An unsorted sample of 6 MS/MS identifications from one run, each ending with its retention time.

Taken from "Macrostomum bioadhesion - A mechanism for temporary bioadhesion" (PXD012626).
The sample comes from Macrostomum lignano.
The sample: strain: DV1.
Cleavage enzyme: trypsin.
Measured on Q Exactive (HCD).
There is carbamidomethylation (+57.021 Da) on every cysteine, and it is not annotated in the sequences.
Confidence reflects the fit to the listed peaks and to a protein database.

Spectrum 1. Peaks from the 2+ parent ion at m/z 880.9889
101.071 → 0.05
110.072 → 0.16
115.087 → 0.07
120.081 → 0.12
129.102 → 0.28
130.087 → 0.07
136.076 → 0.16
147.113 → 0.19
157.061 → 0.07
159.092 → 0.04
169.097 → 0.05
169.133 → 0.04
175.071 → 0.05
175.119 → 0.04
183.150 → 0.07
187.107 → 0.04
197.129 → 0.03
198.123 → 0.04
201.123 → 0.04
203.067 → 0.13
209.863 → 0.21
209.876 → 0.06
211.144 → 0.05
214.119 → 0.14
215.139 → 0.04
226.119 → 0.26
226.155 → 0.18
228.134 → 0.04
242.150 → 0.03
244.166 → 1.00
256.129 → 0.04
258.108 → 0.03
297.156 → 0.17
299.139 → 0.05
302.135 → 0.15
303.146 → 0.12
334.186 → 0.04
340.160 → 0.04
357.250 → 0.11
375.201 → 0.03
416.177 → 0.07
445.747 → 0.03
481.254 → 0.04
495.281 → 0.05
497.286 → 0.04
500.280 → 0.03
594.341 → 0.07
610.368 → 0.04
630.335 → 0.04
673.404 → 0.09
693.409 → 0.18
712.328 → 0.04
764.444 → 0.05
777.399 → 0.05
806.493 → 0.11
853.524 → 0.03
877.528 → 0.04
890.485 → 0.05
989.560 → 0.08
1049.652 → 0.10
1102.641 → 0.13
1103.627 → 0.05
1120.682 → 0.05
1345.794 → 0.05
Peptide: SDVNPQAPVHFLVIPK - 0.99
Annotation:
- 101.07: imm. Q
- 110.07: imm. H
- 120.08: imm. F
- 129.10: y1-H2O
- 130.09: y1-NH3
- 147.11: y1
- 175.07: a2
- 203.07: b2
- 226.16: y2-H2O
- 244.17: y2
- 297.16: internal PQA
- 302.14: b3
- 334.19: internal PVH
- 340.16: internal NPQ
- 357.25: y3
- 416.18: b4
- 481.25: internal PVHF
- 497.29: internal VHFL
- 594.34: internal PVHFL
- 630.34: internal PQAPVH
- 673.40: y12 2+
- 693.41: internal PVHFLV
- 712.33: b7
- 853.52: y7
- 1049.65: y9
- 1120.68: y10
- 1345.79: y12
RT (min): 42.1

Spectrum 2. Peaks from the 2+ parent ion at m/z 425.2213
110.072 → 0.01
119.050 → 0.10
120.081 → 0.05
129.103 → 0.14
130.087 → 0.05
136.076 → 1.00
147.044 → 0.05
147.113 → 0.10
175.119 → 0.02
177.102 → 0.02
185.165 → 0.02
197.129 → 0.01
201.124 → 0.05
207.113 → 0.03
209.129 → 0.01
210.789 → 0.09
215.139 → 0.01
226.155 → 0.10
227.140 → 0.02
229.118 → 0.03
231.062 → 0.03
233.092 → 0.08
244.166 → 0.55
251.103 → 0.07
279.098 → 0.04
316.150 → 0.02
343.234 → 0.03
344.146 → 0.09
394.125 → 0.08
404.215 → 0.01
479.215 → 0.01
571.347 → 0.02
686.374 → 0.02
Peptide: YDDLVPK - 0.99
Annotation:
- 129.10: y1-H2O
- 130.09: y1-NH3
- 136.08: imm. Y
- 147.11: y1
- 197.13: internal VP
- 201.12: internal DL-CO
- 226.16: y2-H2O
- 227.14: y2-NH3
- 229.12: internal DL
- 231.06: internal DD
- 244.17: y2
- 251.10: a2
- 279.10: b2
- 343.23: y3
- 344.15: internal DDL
- 394.13: b3
- 571.35: y5
- 686.37: y6
RT (min): 26.6

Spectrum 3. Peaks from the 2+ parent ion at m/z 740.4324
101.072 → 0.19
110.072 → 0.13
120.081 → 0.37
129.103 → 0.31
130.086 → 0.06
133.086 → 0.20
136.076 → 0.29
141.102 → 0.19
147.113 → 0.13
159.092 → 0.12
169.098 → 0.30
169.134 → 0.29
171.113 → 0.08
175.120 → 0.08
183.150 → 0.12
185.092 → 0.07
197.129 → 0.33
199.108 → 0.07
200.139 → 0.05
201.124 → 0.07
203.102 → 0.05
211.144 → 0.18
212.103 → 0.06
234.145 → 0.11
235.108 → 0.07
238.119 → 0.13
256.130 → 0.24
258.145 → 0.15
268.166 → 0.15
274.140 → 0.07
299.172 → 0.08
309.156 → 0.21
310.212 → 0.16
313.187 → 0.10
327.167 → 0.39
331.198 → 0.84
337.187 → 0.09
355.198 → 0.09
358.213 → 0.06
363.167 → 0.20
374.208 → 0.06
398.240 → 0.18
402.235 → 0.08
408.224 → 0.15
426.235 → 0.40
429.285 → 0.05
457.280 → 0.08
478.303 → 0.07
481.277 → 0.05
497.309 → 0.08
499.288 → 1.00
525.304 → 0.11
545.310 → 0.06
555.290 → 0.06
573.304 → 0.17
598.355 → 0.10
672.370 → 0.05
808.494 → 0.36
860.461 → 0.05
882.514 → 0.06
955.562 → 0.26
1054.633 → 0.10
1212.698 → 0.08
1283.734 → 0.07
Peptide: VPASAVFPLVPAPSK - 0.99
Annotation:
- 120.08: imm. F
- 129.10: y1-H2O
- 130.09: y1-NH3
- 141.10: internal PA-CO
- 147.11: y1
- 169.10: internal PA
- 169.13: a2
- 171.11: internal AV
- 183.15: internal PL-CO
- 185.09: internal PS
- 197.13: b2
- 211.14: internal PL
- 234.15: y2
- 238.12: internal PAS-H2O
- 256.13: internal PAS
- 258.15: internal SAV
- 268.17: b3
- 310.21: internal PLV
- 313.19: y3-H2O
- 327.17: internal PASA
- 331.20: y3
- 337.19: b4-H2O
- 355.20: b4
- 358.21: internal FPL
- 398.24: a5
- 402.24: y4
- 408.22: b5-H2O
- 426.24: b5
- 457.28: internal VFPL
- 478.30: internal PLVPA
- 481.28: y5-H2O
- 497.31: a6
- 499.29: y5
- 525.30: b6
- 573.30: internal PASAVF
- 598.36: y6
- 672.37: b7
- 808.49: y8
- 882.51: b9
- 955.56: y9
- 1054.63: y10
- 1212.70: y12
- 1283.73: y13
RT (min): 44.7

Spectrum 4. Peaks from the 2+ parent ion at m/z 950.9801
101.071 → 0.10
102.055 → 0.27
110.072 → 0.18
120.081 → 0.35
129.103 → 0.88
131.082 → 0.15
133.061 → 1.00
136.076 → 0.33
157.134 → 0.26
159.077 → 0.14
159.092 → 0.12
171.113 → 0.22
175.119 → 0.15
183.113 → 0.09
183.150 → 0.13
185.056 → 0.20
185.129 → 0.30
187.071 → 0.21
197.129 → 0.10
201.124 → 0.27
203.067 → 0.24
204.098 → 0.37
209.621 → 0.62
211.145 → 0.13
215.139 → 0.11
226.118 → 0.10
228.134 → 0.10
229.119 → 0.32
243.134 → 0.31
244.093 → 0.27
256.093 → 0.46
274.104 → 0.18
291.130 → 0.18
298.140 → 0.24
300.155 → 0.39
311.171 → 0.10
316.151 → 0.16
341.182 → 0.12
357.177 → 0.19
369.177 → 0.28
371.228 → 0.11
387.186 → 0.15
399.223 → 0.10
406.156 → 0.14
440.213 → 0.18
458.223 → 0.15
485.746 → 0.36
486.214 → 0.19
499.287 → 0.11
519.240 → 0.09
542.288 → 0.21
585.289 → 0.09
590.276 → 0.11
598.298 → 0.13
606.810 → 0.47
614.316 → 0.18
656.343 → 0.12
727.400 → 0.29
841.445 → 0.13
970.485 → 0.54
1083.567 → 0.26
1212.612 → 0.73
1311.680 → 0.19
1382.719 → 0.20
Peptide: KLEQDINELEVALDSAN - 0.99
Annotation:
- 101.07: imm. Q
- 102.06: imm. E
- 131.08: internal SA-CO
- 133.06: y1
- 157.13: internal AL-CO
- 159.08: internal SA
- 171.11: internal VA
- 185.06: internal DS-H2O
- 185.13: internal AL
- 187.07: y2-NH3
- 201.12: internal DI-CO
- 203.07: internal DS
- 204.10: y2
- 215.14: internal LE-CO
- 228.13: internal IN
- 229.12: internal DI
- 243.13: internal LE
- 244.09: internal QD
- 274.10: y3-NH3
- 291.13: y3
- 298.14: internal LDS-H2O
- 300.16: internal EVA
- 316.15: internal LDS
- 357.18: internal QDI
- 371.23: b3
- 387.19: internal ALDS
- 399.22: internal VALD
- 406.16: y4
- 485.75: b8 2+
- 499.29: b4
- 519.24: y5
- 542.29: b9 2+
- 590.28: y6
- 598.30: b10-NH3 2+
- 606.81: b10 2+
- 614.32: b5
- 656.34: b11 2+
- 727.40: b6
- 841.45: b7
- 970.49: b8
- 1083.57: b9
- 1212.61: b10
- 1311.68: b11
- 1382.72: b12
RT (min): 52.1

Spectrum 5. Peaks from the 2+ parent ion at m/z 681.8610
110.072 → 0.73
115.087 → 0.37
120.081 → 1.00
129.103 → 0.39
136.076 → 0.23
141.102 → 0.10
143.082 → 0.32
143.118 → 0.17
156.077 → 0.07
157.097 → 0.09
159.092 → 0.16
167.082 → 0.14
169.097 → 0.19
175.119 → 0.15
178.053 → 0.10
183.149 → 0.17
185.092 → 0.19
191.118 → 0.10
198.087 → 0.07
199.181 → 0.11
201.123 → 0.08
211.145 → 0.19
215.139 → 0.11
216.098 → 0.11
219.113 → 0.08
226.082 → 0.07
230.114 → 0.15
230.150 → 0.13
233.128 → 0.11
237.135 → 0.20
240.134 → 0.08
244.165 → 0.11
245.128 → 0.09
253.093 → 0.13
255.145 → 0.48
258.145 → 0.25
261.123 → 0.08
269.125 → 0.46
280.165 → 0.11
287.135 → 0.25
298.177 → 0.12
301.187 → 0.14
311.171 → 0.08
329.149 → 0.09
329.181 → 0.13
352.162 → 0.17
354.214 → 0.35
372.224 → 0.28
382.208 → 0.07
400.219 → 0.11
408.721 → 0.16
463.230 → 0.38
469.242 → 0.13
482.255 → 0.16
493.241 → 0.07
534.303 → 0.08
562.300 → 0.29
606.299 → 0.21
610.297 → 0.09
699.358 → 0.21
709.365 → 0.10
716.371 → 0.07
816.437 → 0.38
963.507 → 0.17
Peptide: AASGIFPLHDVHV - 0.99
Annotation:
- 110.07: imm. H
- 115.09: a2
- 120.08: imm. F
- 143.08: b2
- 183.15: internal PL-CO
- 198.09: internal ASG-H2O
- 211.15: internal PL
- 216.10: internal ASG
- 230.11: b3
- 237.14: y2-H2O
- 240.13: internal SGI-H2O
- 245.13: internal FP
- 253.09: internal HD
- 255.15: y2
- 258.15: internal SGI
- 269.13: b4-H2O
- 287.14: b4
- 329.18: internal ASGI
- 352.16: internal HDV
- 354.21: y3
- 372.22: a5
- 382.21: b5-H2O
- 400.22: b5
- 408.72: y7 2+
- 463.23: internal PLHD
- 469.24: y4
- 482.26: y8 2+
- 562.30: internal PLHDV
- 606.30: y5
- 699.36: internal PLHDVH
- 816.44: y7
- 963.51: y8
RT (min): 41.5

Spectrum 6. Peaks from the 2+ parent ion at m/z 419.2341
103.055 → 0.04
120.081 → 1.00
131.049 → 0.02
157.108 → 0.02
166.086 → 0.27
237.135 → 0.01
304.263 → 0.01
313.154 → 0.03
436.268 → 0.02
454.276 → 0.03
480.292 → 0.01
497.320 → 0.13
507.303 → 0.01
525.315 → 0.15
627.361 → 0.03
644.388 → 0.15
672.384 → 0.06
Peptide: RPLSAFF - 0.95
Annotation:
- 120.08: imm. F
- 166.09: y1
- 237.14: b2-NH3
- 313.15: y2
- 436.27: b4-H2O
- 454.28: b4
- 497.32: a5
- 507.30: b5-H2O
- 525.32: b5
- 644.39: a6
- 672.38: b6
RT (min): 44.0